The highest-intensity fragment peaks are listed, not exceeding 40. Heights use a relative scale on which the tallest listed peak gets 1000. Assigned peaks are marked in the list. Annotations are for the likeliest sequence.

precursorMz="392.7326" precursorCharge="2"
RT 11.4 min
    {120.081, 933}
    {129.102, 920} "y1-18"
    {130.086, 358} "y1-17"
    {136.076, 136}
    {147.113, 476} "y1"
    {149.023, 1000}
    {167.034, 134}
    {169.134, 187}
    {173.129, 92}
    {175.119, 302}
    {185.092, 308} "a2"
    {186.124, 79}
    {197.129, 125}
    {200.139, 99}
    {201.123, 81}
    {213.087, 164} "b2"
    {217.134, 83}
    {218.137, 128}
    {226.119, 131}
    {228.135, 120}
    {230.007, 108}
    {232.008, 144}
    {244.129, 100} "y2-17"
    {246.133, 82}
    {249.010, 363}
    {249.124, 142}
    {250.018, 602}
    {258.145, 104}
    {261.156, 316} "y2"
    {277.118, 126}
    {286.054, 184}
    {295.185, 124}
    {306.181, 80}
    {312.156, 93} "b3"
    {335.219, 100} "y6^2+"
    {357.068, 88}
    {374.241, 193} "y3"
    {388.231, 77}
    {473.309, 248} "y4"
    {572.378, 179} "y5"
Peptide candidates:
#1 DPVVINK (very strong, 99%)
Molecular formula: C35H61N9O11 | Monoisotopic mass: 783.4491 Da | Error: +2.0 ppm | Matched intensity: 37% | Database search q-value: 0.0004 | Species: Homo sapiens | Neutral mass: 783.451 Da

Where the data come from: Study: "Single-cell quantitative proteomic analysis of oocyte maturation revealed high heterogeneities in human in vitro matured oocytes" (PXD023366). The analysed material came from Homo sapiens. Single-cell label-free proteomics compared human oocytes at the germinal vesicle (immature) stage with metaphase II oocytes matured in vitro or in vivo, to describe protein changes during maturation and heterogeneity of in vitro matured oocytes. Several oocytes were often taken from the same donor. The sample: material: oocyte (single cell); time: germinal vesicle stage; treatment: none (immature). Proteolysis was carried out with trypsin. These are HCD spectra acquired on Q Exactive HF.